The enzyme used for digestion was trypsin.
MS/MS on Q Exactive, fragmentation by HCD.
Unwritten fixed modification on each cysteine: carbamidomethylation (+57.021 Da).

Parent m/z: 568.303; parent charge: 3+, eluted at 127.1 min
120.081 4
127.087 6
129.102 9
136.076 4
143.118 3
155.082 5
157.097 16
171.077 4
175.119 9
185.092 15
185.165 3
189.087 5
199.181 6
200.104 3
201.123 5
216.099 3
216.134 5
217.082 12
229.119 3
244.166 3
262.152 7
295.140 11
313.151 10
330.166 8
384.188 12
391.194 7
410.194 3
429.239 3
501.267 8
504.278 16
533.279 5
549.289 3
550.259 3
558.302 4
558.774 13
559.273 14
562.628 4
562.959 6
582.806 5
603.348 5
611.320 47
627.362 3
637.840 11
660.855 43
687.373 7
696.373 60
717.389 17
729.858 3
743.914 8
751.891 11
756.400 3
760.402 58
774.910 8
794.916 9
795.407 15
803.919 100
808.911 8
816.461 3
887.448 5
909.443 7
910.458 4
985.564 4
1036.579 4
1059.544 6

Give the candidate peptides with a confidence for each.
TDLVSKNEVNVLESR
Conf.: very high

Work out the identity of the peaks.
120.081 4 ?
127.087 6 ?
129.102 9 ?
136.076 4 ?
143.118 3 ?
155.082 5 ?
157.097 16 ?
171.077 4 ?
175.119 9 y1
185.092 15 ?
185.165 3 ?
189.087 5 a2
199.181 6 ?
200.104 3 ?
201.123 5 ?
216.099 3 ?
216.134 5 ?
217.082 12 b2
229.119 3 ?
244.166 3 ?
262.152 7 y2
295.140 11 ?
313.151 10 ?
330.166 8 b3
384.188 12 ?
391.194 7 y3
410.194 3 ?
429.239 3 b4
501.267 8 ?
504.278 16 y4
533.279 5 ?
549.289 3 ?
550.259 3 ?
558.302 4 ?
558.774 13 ?
559.273 14 ?
562.628 4 precursor-17^3+
562.959 6 precursor-17^3+ isotope
582.806 5 ?
603.348 5 y5
611.320 47 ?
627.362 3 ?
637.840 11 y11^2+
660.855 43 ?
687.373 7 y12^2+
696.373 60 ?
717.389 17 y6
729.858 3 ?
743.914 8 y13^2+
751.891 11 ?
756.400 3 ?
760.402 58 ?
774.910 8 ?
794.916 9 ?
795.407 15 ?
803.919 100 ?
808.911 8 ?
816.461 3 y7
887.448 5 b8
909.443 7 ?
910.458 4 ?
985.564 4 ?
1036.579 4 ?
1059.544 6 y9

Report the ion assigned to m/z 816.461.
m/z 816.461 is labelled y7, which refers to the last 7 residues (VNVLESR), charge 1+.

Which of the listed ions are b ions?
b2, b3, b4 and b8.

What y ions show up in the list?
y1, y2, y3, y4, y5, y6, y7, y9, y11, y12 and y13.

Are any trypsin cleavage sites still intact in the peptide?
1 skipped, after K6.